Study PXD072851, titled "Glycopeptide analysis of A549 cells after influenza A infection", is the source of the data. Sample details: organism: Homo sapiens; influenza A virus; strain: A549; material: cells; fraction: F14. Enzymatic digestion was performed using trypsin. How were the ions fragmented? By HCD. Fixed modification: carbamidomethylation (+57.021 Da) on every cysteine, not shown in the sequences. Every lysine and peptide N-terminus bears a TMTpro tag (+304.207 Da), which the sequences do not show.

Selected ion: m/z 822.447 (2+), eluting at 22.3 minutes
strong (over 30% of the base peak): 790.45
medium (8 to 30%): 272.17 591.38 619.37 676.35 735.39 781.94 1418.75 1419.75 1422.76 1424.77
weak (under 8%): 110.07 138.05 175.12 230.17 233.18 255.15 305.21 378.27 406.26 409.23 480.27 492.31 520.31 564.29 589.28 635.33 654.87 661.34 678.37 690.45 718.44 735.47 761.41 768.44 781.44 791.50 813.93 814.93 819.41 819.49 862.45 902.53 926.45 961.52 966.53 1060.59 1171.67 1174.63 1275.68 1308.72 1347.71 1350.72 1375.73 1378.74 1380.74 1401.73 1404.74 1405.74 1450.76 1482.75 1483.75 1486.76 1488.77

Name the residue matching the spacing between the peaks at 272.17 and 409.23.
Observed 137.06, residue mass 137.06, matched to histidine (H).

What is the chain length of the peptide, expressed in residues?
Residue count: 12.

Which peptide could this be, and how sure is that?
TNVVTM[Oxidation]PTAHPR (99%)

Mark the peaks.
790.45 [p-CH4SO^2], 591.38 [a3], 619.37 [b3], 735.39 [b11^2], 272.17 [y2], 961.52 [y9-CH4SO], 718.44 [b4], 678.37 [y6], 862.45 [y8-CH4SO], 1174.63 [y11-CH4SO], 406.26 [b1], 520.31 [b2], 110.07 [immonium H], 819.49 [b5], 305.21 [cleaved tag], 761.41 [y7-CH4SO], 175.12 [y1], 902.53 [b6-CH4SO], 480.27 [y4], 1060.59 [y10-CH4SO], 255.15 [y2-NH3], 409.23 [y3], 690.45 [a4], 813.93 [p-NH3^2], 1171.67 [b9-CH4SO], 492.31 [a2], 378.27 [a1], 966.53 [b6], 791.50 [a5], 926.45 [y8], 564.29 [y5-NH3], 1308.72 [b10-CH4SO], 661.34 [y6-NH3]

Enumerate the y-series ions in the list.
y1, y2, y3, y4, y6 and y8.

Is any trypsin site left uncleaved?
No missed sites.